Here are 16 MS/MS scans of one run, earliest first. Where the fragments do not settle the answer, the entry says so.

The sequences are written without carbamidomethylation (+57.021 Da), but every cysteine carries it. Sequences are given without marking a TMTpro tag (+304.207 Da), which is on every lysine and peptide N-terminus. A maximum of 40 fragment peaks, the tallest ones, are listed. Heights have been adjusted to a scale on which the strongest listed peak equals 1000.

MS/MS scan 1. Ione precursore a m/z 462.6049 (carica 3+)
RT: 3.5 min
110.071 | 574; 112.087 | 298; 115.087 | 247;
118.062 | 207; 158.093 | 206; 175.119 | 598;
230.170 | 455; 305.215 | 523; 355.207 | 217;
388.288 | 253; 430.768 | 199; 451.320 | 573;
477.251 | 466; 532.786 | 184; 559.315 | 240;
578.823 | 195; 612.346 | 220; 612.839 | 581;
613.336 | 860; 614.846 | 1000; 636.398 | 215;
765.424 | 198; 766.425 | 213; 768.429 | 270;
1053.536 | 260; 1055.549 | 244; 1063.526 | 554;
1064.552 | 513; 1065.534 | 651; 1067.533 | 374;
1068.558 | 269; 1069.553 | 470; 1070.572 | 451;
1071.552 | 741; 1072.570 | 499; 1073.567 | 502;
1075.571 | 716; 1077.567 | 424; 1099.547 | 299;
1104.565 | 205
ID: RDSSGGAK, strong
Modified residues: only the fixed ones
Precursor error: +0.6 ppm
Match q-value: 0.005
Protein match: 5'-AMP-activated protein kinase subunit beta-1 (Prkab1, Q9R078)
Protein positions: 22-29
Taxon: Mus musculus
Peak assignments: 451.320 y(1) | 305.215 cleaved tag | 112.087 imm. R-NH3 | 559.315 b(2)-NH3 | 636.398 y(4)

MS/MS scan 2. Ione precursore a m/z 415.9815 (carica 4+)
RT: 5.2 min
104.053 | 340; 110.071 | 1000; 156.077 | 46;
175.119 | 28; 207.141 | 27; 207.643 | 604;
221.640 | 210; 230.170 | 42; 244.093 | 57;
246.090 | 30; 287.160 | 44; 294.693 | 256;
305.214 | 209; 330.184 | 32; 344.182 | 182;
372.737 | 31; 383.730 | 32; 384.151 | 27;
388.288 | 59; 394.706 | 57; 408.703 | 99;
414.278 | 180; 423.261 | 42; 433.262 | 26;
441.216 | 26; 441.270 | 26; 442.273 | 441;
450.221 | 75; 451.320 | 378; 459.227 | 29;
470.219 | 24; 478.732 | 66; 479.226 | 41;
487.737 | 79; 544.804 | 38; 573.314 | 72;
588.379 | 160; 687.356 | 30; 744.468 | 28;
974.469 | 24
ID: HMNETGVHK, very strong
Modified residues: only the fixed ones
Precursor error: -2.6 ppm
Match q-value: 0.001
Protein match: B-TFIID TATA-box binding protein associated factor 1 (Btaf1, E9QAE3)
Protein positions: 380-388
Taxon: Mus musculus
Peak assignments: 110.071 imm. H | 442.273 b(1) | 451.320 y(1) | 104.053 imm. M | 294.693 y(2)²⁺ | 221.640 b(1)²⁺ | 305.214 cleaved tag | 344.182 b(3)²⁺ | 414.278 a(1) | 588.379 y(2) | 408.703 b(4)²⁺ | 487.737 b(6)²⁺ | 450.221 b(5)-H2O²⁺ | 573.314 b(2) | 478.732 b(6)-H2O²⁺ | 244.093 int. NE | 287.160 b(2)²⁺ | 423.261 y(5)²⁺ | 479.226 b(6)-NH3²⁺ | 544.804 y(7)²⁺ | 372.737 y(4)²⁺ | 246.090 int. MN | 687.356 b(3) | 459.227 b(5)²⁺ | 744.468 y(4) | 974.469 b(6)

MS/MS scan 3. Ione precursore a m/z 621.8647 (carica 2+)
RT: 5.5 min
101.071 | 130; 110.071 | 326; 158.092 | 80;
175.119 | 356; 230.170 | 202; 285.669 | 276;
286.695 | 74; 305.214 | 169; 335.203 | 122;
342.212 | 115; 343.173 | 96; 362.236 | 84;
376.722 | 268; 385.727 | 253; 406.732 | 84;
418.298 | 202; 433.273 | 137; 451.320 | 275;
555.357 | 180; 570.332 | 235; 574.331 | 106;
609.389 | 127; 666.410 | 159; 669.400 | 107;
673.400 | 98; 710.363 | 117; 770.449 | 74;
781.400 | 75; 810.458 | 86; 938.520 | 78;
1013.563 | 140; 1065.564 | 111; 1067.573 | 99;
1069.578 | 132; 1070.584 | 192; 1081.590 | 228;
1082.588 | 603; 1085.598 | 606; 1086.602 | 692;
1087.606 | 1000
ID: GAHVTINAR, very strong
Modified residues: only the fixed ones
Precursor error: -1.3 ppm
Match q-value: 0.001
Protein match: Drebrin-like protein (Dbnl, Q62418)
Protein positions: 110-118
Taxon: Mus musculus
Peak assignments: 175.119 y(1) | 110.071 imm. H | 376.722 b(5)-H2O²⁺ | 385.727 b(5)²⁺ | 570.332 b(3) | 305.214 cleaved tag | 433.273 b(2) | 335.203 b(4)²⁺ | 669.400 b(4) | 574.331 y(5) | 673.400 y(6) | 343.173 y(3)-NH3 | 810.458 y(7) | 362.236 b(1) | 158.092 y(1)-NH3 | 770.449 b(5)

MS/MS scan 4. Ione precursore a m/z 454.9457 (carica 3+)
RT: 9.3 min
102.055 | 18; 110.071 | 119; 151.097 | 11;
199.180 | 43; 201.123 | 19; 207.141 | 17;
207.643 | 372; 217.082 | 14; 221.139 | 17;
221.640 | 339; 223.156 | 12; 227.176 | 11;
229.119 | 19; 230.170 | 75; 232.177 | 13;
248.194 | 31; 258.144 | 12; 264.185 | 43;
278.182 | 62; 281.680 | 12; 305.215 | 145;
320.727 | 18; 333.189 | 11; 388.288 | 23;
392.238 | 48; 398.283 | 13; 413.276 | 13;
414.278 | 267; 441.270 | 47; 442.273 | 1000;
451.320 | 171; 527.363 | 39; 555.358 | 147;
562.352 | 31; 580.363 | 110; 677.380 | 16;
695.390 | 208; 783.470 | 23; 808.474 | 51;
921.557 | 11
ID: LPNGPEK, strong
Modified residues: only the fixed ones
Precursor error: -0.8 ppm
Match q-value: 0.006
Protein match: Adenomatous polyposis coli protein 2 (Apc2, Q9Z1K7)
Protein positions: 1738-1744
Taxon: Mus musculus
Peak assignments: 451.320 y(1) | 305.215 cleaved tag | 580.363 y(2) | 562.352 y(2)-H2O | 783.470 b(5) | 102.055 imm. E | 281.680 y(2)-H2O²⁺

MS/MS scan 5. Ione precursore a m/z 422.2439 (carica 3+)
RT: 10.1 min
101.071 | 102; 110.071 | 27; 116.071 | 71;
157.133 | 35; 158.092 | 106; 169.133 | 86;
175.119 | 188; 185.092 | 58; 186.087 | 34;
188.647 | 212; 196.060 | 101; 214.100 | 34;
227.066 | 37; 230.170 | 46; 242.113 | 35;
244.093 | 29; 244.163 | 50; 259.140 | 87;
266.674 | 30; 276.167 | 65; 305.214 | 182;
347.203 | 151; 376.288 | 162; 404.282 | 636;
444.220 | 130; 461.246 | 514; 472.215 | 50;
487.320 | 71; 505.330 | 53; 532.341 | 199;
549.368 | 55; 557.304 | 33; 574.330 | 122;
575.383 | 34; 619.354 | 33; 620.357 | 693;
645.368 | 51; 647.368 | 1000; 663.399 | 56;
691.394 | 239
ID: VTDALNATR, very strong
Modified residues: only the fixed ones
Precursor error: -0.7 ppm
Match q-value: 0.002
Protein match: 60 kDa heat shock protein, mitochondrial (Hspd1, P63038)
Protein positions: 421-429
Taxon: Mus musculus
Peak assignments: 620.357 b(3) | 404.282 b(1) | 461.246 y(4) | 691.394 b(4) | 175.119 y(1) | 305.214 cleaved tag | 376.288 a(1) | 347.203 y(3) | 444.220 y(4)-NH3 | 574.330 y(5) | 158.092 y(1)-NH3 | 259.140 y(2)-NH3 | 487.320 b(2)-H2O | 276.167 y(2) | 663.399 a(4) | 505.330 b(2) | 645.368 y(6) | 186.087 int. NA | 557.304 y(5)-NH3

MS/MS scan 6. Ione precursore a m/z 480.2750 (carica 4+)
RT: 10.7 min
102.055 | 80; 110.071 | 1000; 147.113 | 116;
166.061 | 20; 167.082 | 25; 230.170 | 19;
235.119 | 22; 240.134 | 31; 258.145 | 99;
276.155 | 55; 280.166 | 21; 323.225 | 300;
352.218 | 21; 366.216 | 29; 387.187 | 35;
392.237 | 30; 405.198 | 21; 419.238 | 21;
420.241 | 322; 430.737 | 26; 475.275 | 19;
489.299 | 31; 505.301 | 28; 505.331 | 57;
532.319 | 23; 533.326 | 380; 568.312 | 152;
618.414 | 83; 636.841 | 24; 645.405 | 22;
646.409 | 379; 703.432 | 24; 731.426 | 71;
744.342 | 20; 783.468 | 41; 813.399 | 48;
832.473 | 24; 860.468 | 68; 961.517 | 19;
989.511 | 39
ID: DLLHPSLEEEK, strong
Modified residues: only the fixed ones
Precursor error: +0.2 ppm
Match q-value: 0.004
Protein match: Small ribosomal subunit protein eS27-like (Rps27l, Q6ZWY3)
Protein positions: 6-16
Taxon: Mus musculus
Peak assignments: 110.071 imm. H | 533.326 b(2) | 646.409 b(3) | 420.241 b(1) | 568.312 y(7)²⁺ | 618.414 a(3) | 102.055 imm. E | 505.331 a(2) | 783.468 b(4) | 392.237 b(4)²⁺ | 636.841 y(8)²⁺ | 235.119 int. HP | 475.275 b(6)-H2O²⁺

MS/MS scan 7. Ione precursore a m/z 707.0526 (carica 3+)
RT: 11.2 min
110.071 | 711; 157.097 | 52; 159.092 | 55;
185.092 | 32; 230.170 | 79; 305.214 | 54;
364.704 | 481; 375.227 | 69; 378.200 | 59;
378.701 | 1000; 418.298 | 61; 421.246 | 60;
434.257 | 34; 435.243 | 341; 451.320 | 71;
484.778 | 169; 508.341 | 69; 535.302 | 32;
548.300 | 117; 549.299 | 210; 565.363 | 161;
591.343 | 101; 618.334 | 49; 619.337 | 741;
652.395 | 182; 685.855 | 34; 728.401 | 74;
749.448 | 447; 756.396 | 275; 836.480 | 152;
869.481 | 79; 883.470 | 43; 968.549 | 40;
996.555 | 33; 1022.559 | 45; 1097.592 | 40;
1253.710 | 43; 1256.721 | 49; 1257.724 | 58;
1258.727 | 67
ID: ENAHIVEWSPSGGK, very strong
Modified residues: only the fixed ones
Precursor error: +0.2 ppm
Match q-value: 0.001
Protein match: p21-activated protein kinase-interacting protein 1 (Pak1ip1, Q9DCE5)
Protein positions: 165-178
Taxon: Mus musculus
Peak assignments: 378.701 b(4)²⁺ | 619.337 b(3) | 110.071 imm. H | 749.448 y(5) | 435.243 b(5)²⁺ | 756.396 b(4) | 549.299 b(7)²⁺ | 652.395 y(4) | 484.778 b(6)²⁺ | 565.363 y(3) | 836.480 y(6) | 548.300 b(2) | 591.343 a(3) | 869.481 b(5) | 728.401 a(4) | 451.320 y(1) | 375.227 y(5)²⁺ | 508.341 y(2) | 159.092 imm. W | 305.214 cleaved tag | 157.097 int. SP-CO | 1022.559 y(7) | 968.549 b(6) | 1097.592 b(7) | 434.257 b(1) | 685.855 b(9)²⁺ | 185.092 int. SP

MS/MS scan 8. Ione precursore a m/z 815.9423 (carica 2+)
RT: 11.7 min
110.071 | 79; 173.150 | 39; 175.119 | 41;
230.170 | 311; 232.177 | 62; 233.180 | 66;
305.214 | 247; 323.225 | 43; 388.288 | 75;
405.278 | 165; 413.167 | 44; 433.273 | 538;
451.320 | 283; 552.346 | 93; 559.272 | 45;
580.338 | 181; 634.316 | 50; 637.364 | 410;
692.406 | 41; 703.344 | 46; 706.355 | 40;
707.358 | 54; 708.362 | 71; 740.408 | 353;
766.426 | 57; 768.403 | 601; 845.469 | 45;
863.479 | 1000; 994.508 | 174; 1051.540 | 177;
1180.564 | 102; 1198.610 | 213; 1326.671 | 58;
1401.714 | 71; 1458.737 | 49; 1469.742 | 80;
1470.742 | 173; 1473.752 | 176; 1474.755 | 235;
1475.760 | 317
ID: QFGMPEGEK, very strong
Modified residues: only the fixed ones
Precursor error: +1.1 ppm
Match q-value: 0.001
Protein match: TBC1 domain family member 9B (Tbc1d9b, Q5SVR0)
Protein positions: 147-155
Taxon: Mus musculus
Peak assignments: 863.479 y(5) | 768.403 b(4) | 433.273 b(1) | 637.364 b(3) | 740.408 a(4) | 451.320 y(1) | 305.214 cleaved tag | 1198.610 y(8) | 580.338 b(2) | 405.278 a(1) | 1180.564 b(8) | 552.346 a(2) | 766.426 y(4) | 845.469 y(5)-H2O | 413.167 int. PEGE

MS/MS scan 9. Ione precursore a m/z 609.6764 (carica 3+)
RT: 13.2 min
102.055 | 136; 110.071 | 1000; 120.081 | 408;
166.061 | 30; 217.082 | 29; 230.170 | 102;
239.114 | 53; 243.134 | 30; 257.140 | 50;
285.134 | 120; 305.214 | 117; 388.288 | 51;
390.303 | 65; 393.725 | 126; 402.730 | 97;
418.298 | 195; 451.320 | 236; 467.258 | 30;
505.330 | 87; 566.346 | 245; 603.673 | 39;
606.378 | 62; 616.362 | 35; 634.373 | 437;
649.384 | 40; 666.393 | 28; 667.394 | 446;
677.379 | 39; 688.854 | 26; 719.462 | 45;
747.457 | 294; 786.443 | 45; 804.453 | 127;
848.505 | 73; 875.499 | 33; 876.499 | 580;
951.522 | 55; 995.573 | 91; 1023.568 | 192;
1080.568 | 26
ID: ISELEFHTDK, very strong
Modified residues: only the fixed ones
Precursor error: +0.1 ppm
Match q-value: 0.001
Protein match: PH-interacting protein (Phip, Q8VDD9)
Protein positions: 358-367
Taxon: Mus musculus
Peak assignments: 110.071 imm. H | 876.499 b(5) | 667.394 y(3) | 634.373 b(3) | 120.081 imm. F | 747.457 b(4) | 566.346 y(2) | 451.320 y(1) | 418.298 b(1) | 1023.568 b(6) | 102.055 imm. E | 804.453 y(4) | 393.725 y(4)-H2O²⁺ | 285.134 int. FH | 305.214 cleaved tag | 402.730 y(4)²⁺ | 995.573 a(6) | 505.330 b(2) | 848.505 a(5) | 390.303 a(1) | 606.378 a(3) | 951.522 y(5) | 239.114 int. HT | 257.140 int. FH-CO | 719.462 a(4) | 786.443 y(4)-H2O | 649.384 y(3)-H2O | 603.673 p-H2O³⁺ | 616.362 b(3)-H2O | 467.258 y(5)-H2O²⁺ | 243.134 int. EL | 217.082 int. SE | 1080.568 y(6) | 688.854 b(9)²⁺

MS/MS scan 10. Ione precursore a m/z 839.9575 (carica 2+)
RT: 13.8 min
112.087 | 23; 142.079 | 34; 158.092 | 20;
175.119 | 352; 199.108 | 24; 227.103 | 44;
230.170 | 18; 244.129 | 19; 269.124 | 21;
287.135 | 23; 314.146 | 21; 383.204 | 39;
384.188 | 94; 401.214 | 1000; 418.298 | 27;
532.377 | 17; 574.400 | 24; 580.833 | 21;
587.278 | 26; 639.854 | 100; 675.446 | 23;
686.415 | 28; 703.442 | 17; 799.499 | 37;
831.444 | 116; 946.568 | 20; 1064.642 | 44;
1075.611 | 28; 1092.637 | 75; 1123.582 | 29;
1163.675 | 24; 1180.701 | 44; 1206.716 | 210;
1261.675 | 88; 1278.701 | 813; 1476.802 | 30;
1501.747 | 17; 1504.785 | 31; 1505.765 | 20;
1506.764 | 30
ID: LRELFEADPER, very strong
Modified residues: only the fixed ones
Precursor error: -0.4 ppm
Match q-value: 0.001
Peak assignments: 401.214 y(3) | 1278.701 b(8) | 175.119 y(1) | 831.444 p-NH3²⁺ | 639.854 b(8)²⁺ | 384.188 y(3)-NH3 | 1261.675 b(8)-NH3 | 1092.637 b(6) | 227.103 int. PE | 1064.642 a(6) | 383.204 y(3)-H2O | 799.499 b(4)-NH3 | 1504.785 b(10) | 1476.802 a(10) | 686.415 b(3)-NH3 | 1075.611 b(6)-NH3 | 418.298 b(1) | 587.278 y(5) | 199.108 int. PE-CO | 1163.675 b(7) | 574.400 b(2) | 675.446 a(3) | 112.087 imm. R-NH3 | 287.135 y(2)-NH3 | 946.568 b(5)-NH3 | 158.092 y(1)-NH3 | 703.442 b(3)

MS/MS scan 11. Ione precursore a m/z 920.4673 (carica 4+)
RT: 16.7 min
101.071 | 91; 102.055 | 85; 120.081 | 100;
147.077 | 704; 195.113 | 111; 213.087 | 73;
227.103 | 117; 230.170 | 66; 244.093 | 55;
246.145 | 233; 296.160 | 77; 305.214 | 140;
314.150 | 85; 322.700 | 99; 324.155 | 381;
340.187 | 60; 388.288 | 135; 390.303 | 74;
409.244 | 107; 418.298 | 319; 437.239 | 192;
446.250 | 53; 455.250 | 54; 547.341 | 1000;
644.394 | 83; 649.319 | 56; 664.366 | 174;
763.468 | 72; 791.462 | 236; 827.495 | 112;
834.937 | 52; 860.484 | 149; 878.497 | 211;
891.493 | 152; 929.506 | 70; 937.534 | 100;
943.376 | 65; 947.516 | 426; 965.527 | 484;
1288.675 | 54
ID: IEPFSSPPELPDVM[Oxidation]KPQDSGGSANEQAVQ, strong
Modified residues: oxidation on M14
Precursor error: +0.6 ppm
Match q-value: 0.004
Protein match: Elongin-B (Elob, P62869)
Protein positions: 90-118
Taxon: Mus musculus
Peak assignments: 547.341 b(2) | 147.077 y(1) | 965.527 b(6) | 947.516 b(6)-H2O | 324.155 int. PPE | 418.298 b(1) | 791.462 b(4) | 246.145 y(2) | 878.497 b(5) | 437.239 int. PPEL | 891.493 int. PDVM[Oxidation]K | 860.484 b(5)-H2O | 305.214 cleaved tag | 227.103 int. EP | 195.113 int. PP | 120.081 imm. F | 937.534 a(6) | 101.071 imm. Q | 102.055 imm. E | 644.394 b(3) | 390.303 a(1) | 213.087 int. PD | 763.468 a(4) | 340.187 int. PEL | 649.319 int. PPELPD | 244.093 int. QD | 1288.675 b(9)

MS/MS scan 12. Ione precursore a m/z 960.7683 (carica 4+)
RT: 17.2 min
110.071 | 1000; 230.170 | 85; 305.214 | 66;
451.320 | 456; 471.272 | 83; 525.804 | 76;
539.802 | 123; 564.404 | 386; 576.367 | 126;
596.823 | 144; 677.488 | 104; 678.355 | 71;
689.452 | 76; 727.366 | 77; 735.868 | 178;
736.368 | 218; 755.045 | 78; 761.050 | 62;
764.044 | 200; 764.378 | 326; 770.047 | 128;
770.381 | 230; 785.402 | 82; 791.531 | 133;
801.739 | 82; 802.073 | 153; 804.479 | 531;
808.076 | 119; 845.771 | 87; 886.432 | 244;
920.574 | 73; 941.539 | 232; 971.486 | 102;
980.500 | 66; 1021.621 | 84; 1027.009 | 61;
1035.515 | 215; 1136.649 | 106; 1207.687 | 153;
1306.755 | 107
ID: TAVIDHHNYDVSDLGQHTLIVADTENLLK, very strong
Modified residues: only the fixed ones
Precursor error: +2.4 ppm
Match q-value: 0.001
Protein match: Dolichyl-diphosphooligosaccharide--protein glycosyltransferase 48 kDa subunit (Ddost, O54734)
Protein positions: 139-167
Taxon: Mus musculus
Peak assignments: 110.071 imm. H | 804.479 b(5) | 451.320 y(1) | 564.404 y(2) | 886.432 b(13)²⁺ | 941.539 b(6) | 770.381 b(18)³⁺ 13C | 736.368 b(17)³⁺ | 1035.515 b(16)²⁺ | 735.868 b(10)²⁺ | 1207.687 y(8) | 596.823 b(8)²⁺ | 791.531 y(4) | 770.047 b(18)³⁺ | 576.367 b(3) | 539.802 b(7)²⁺ | 1306.755 y(9) | 1136.649 y(7) | 677.488 y(3) | 971.486 b(15)²⁺ | 1021.621 y(6) | 471.272 b(6)²⁺ | 785.402 b(11)²⁺ | 689.452 b(4) | 920.574 y(5) | 678.355 b(9)²⁺ | 305.214 cleaved tag | 1027.009 b(16)-NH3²⁺

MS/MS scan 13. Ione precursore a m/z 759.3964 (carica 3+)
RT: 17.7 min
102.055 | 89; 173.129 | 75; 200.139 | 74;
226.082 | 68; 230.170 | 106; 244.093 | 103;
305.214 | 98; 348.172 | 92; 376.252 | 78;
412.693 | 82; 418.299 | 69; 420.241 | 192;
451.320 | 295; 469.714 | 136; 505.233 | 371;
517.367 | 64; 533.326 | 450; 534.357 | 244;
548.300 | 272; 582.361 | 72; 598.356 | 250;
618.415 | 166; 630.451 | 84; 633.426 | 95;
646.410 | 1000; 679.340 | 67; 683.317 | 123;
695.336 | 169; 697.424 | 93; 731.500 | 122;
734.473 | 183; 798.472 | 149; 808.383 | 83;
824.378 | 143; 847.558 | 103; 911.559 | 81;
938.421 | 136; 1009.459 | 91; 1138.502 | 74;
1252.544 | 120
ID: AGDM[Oxidation]ENAENILTVM[Oxidation]K, very strong
Modified residues: oxidation on M4 and oxidation on M14
Precursor error: -0.5 ppm
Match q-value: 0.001
Protein match: Leucine-rich PPR motif-containing protein, mitochondrial (Lrpprc, Q6PB66)
Protein positions: 244-258
Taxon: Mus musculus
Peak assignments: 451.320 y(1) | 548.300 b(3) | 598.356 y(2) | 534.357 y(2)-CH4SO | 734.473 y(4)-CH4SO | 695.336 b(4) | 798.472 y(4) | 824.378 b(5) | 938.421 b(6) | 1252.544 b(9) | 847.558 y(5)-CH4SO | 305.214 cleaved tag | 633.426 y(3)-CH4SO | 697.424 y(3) | 1009.459 b(7) | 102.055 imm. E | 911.559 y(5) | 376.252 b(1) | 1138.502 b(8)

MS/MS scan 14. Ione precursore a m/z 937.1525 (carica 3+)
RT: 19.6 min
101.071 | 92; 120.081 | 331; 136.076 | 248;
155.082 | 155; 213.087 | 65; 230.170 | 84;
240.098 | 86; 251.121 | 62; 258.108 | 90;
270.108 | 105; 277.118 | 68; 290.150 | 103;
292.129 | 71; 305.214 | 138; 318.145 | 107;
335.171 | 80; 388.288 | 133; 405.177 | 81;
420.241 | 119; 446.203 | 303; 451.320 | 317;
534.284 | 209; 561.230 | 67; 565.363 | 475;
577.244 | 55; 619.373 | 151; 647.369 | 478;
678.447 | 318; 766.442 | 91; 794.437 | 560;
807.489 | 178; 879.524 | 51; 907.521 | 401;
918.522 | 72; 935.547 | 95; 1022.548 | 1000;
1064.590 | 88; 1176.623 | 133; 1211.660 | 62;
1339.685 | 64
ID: DNIFIDPGYQMFEQELNK, very strong
Modified residues: only the fixed ones
Precursor error: +2.4 ppm
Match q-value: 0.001
Protein match: Zinc finger MYM-type protein 2 (Zmym2, Q9CU65)
Protein positions: 1159-1176
Taxon: Mus musculus
Peak assignments: 1022.548 b(6) | 794.437 b(4) | 647.369 b(3) | 565.363 y(2) | 907.521 b(5) | 120.081 imm. F | 678.447 y(3) | 451.320 y(1) | 446.203 int. PGYQ | 136.076 imm. Y | 534.284 b(2) | 807.489 y(4) | 155.082 int. PG | 619.373 a(3) | 305.214 cleaved tag | 1176.623 b(8) | 420.241 b(1) | 318.145 int. PGY | 270.108 int. DPG | 935.547 y(5) | 101.071 imm. Q | 766.442 a(4) | 258.108 int. EQ | 1064.590 y(6) | 240.098 int. EQ-H2O | 405.177 int. FEQ | 918.522 y(5)-NH3 | 292.129 int. YQ | 277.118 int. FE | 213.087 int. DP | 1339.685 b(9) | 1211.660 y(7) | 577.244 int. PGYQM | 879.524 a(5)

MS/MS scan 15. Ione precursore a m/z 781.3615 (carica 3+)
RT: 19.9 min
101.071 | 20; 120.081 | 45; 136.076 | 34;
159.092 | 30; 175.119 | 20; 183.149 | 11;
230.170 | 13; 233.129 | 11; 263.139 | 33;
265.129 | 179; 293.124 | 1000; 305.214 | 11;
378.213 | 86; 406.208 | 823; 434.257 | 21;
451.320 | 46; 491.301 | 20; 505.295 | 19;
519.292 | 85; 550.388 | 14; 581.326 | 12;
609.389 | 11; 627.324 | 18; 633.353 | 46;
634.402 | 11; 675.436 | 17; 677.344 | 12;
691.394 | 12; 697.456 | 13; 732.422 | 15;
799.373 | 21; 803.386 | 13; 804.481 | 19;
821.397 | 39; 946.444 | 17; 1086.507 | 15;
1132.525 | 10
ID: DAADSGPYEWFGDFASFR, strong
Modified residues: only the fixed ones
Precursor error: +0.6 ppm
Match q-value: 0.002
Peak assignments: 120.081 imm. F | 821.397 b(6) | 136.076 imm. Y | 159.092 imm. W | 799.373 y(7) | 175.119 y(1) | 627.324 y(5) | 946.444 y(8) | 803.386 b(6)-H2O | 677.344 b(4) | 305.214 cleaved tag | 1132.525 y(9)

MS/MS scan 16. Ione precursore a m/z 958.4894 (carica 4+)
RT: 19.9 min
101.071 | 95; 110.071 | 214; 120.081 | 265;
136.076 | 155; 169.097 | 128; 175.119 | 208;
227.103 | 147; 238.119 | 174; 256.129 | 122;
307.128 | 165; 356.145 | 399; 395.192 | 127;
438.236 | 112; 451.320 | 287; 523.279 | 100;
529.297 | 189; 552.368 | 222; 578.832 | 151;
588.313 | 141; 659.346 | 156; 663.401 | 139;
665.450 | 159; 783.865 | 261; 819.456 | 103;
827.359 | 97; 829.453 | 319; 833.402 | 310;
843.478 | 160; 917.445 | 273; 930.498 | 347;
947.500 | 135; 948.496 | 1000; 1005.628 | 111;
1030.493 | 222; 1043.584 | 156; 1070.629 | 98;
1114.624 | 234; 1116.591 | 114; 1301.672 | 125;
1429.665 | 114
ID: M[Oxidation]MDEFEVNIHVPAPELQSDTIAITGLAANLDR, weak; else MM[Oxidation]DEFEVNIHVPAPELQSDTIAITGLAANLDR, weak
Same sequence; the site is what is uncertain.
Protein match: Vigilin (Hdlbp, Q8VDJ3)
Protein positions: 998-1029
Taxon: Mus musculus
Peak assignments (first sequence): 930.498 y(9) | 829.453 y(8) | 833.402 b(11)²⁺ | 917.445 b(13)²⁺ | 120.081 imm. F | 783.865 b(10)²⁺ | 1114.624 y(11) | 1030.493 b(15)²⁺ | 110.071 imm. H | 175.119 y(1) | 659.346 y(6) | 1043.584 y(10) | 227.103 int. PE | 588.313 y(5) | 169.097 int. PA | 395.192 int. PAPE | 1429.665 b(9) | 827.359 b(4) | 101.071 imm. Q

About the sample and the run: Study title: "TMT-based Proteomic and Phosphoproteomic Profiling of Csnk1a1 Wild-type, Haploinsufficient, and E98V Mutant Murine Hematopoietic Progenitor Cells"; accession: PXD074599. The sample analysed here came from Mus musculus. The study profiles the proteome and phosphoproteome of murine hematopoietic progenitor cells carrying different Csnk1a1 genotypes: wild type, heterozygous floxed, Cre-excised haploinsufficient (modelling del(5q) MDS) and the E98V point mutant. All genotypes were multiplexed with TMTpro 16-plex labelling, and the pooled peptides were high-pH fractionated, with phosphopeptides enriched for the phosphoproteome. Conditions of this sample: material: hematopoietic progenitor cells; extract: total proteome; mixed genotypes: Csnk1a1 wild type, heterozygous floxed, haploinsufficient, E98V mutant; fraction: 28. The enzyme used for digestion was trypsin. Acquisition: HCD on Orbitrap Exploris 480.